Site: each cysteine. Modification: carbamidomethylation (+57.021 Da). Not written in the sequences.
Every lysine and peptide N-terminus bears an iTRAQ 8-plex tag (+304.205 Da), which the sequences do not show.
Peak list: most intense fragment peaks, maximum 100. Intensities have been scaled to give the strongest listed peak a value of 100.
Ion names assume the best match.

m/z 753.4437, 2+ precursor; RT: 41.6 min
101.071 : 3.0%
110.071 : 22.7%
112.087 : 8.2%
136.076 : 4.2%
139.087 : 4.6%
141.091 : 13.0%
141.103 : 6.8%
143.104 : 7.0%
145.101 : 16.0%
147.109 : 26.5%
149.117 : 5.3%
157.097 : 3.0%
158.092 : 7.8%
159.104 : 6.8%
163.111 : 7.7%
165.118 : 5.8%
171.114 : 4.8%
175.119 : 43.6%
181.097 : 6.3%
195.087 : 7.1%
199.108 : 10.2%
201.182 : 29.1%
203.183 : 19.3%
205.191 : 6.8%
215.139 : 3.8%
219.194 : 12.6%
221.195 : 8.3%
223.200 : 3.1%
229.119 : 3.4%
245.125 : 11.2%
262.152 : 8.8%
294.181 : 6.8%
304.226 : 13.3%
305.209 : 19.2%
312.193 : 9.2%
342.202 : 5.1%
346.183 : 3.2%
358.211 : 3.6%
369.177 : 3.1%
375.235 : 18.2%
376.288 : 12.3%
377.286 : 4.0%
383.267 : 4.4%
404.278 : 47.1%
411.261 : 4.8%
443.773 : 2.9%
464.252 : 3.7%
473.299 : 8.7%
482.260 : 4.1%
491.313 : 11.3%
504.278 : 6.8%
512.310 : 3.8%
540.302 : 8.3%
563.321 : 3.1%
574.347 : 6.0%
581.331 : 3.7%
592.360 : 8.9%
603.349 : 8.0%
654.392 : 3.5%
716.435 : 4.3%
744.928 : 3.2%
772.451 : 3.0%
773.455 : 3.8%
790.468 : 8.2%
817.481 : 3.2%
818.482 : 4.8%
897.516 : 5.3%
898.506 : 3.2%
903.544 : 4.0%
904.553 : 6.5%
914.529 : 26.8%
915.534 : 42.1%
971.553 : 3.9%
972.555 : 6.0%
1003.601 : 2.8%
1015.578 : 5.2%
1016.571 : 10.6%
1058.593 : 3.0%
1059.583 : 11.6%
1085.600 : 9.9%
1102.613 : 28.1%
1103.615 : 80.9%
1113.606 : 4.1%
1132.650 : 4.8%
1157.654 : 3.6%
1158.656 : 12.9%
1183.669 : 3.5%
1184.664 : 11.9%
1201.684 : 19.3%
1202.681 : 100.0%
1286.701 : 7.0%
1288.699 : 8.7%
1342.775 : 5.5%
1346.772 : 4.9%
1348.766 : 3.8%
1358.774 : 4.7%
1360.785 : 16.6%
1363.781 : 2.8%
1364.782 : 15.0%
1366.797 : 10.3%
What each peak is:
175.119 → y1
262.152 → y2
375.235 → y3
504.278 → y4
603.349 → y5
716.435 → y6
817.481 → y7
914.529 → y8
1015.578 → y9
1102.613 → y10
404.278 → b1
491.313 → b2
592.360 → b3
790.468 → b5
903.544 → b6
158.092 → y1-NH3
245.125 → y2-NH3
358.211 → y3-NH3
897.516 → y8-NH3
473.299 → b2-H2O
574.347 → b3-H2O
772.451 → b5-H2O
376.288 → a1
744.928 → precursor-NH3^2+
294.181 → internal-PTL-H2O
312.193 → internal-PTL
342.202 → internal-LVE
411.261 → internal-PTLV
540.302 → internal-PTLVE
112.087 → imm R-NH3
Shortlist:
1) VSTPTLVEISR, 99%
Elemental formula: C59[13C]7H116N17[15N]O21 | Error: -2.6 ppm | Matched intensity: 31% | Backbone bonds with an ion: 10 of 10 | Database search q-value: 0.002 | Precursor neutral mass: 1504.873 Da | Cleavage: one end was not made by the enzyme | Order not shown by the fragments: none

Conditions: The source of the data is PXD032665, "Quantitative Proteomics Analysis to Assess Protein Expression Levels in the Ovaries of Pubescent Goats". Sample source (organism): Capra hircus. The sample: strain: Anhui white goat; material: ovary; itraq mix: prepubertal and pubertal ovaries. Proteolysis was carried out with trypsin. The experiment used Q Exactive HF as its mass spectrometer.